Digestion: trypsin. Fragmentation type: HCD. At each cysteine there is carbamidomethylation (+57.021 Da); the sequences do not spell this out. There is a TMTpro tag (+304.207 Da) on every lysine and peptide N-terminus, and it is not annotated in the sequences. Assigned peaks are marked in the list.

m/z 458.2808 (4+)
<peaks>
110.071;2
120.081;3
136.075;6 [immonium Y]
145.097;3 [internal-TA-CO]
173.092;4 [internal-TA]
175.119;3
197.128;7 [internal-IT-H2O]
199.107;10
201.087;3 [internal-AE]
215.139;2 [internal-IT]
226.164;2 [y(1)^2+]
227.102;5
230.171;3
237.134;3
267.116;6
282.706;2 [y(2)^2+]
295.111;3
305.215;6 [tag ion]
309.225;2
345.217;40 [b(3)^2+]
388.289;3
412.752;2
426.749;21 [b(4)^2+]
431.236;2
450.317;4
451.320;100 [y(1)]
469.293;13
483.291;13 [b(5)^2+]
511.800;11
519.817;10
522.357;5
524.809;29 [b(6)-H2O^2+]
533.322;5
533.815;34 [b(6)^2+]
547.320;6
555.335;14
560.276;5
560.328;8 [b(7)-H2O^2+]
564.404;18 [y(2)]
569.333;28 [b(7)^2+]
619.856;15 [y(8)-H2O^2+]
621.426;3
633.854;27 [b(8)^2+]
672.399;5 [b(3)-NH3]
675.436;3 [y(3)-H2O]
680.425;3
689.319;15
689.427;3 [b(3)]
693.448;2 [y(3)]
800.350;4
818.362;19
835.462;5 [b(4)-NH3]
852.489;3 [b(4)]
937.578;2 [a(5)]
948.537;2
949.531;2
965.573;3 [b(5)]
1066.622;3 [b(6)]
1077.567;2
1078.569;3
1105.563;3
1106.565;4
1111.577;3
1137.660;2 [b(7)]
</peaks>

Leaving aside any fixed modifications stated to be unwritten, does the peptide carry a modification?
Nope.

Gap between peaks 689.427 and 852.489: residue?
A gap of 163.062 fits tyrosine (Y), residue mass 163.063.

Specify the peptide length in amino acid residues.
Length: 10 residues.

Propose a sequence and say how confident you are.
RLDYITAEIK, 0.99

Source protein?
Prefoldin subunit 6 (PFDN6, O15212), residues 79 to 88.